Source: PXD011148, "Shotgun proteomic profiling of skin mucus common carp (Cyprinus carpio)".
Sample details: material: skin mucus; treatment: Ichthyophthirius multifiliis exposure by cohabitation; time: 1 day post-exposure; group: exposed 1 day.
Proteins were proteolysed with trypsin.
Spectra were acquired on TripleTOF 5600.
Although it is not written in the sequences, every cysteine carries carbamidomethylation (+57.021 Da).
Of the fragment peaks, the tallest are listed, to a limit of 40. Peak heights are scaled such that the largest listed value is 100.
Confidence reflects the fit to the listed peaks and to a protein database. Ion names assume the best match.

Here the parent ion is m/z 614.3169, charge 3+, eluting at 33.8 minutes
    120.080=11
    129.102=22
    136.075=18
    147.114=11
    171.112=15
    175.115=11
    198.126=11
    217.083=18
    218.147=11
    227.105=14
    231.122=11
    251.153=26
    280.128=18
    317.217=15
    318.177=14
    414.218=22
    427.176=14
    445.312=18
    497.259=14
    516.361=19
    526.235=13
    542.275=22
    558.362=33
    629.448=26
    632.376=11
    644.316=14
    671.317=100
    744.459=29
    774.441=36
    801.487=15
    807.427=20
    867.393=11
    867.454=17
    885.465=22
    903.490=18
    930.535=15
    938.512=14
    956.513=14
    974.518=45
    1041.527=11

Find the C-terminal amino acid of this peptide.
Lysine, written K.

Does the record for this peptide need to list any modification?
No modification to report.

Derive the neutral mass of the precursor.
The value is 1839.929 Da, the product of (m/z − 1.00728) and 3.

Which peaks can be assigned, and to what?
- 147.114: y1
- 218.147: y2
- 317.217: y3
- 558.362: y6
- 774.441: y8
- 903.490: y9
- 974.518: y10
- 251.153: b2
- 414.218: b3
- 542.275: b4
- 671.317: b5
- 867.454: b7
- 129.102: y1-H2O
- 885.465: y9-H2O
- 956.513: y10-H2O
- 171.112: int VA
- 217.083: int DT
- 227.105: int EP
- 136.075: imm. Y

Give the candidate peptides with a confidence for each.
IHYQEPVAEDTAVAVAK (0.99)

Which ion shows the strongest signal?
The identity of the m/z 671.317 peak is b5: the first 5 residues (IHYQE), charge 1+.

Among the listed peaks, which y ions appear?
y1, y2, y3, y6, y8, y9 and y10.

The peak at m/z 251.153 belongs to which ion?
The signal at m/z 251.153 corresponds to b2, namely the first 2 residues (IH), charge 1+.

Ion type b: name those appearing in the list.
b2, b3, b4, b5 and b7.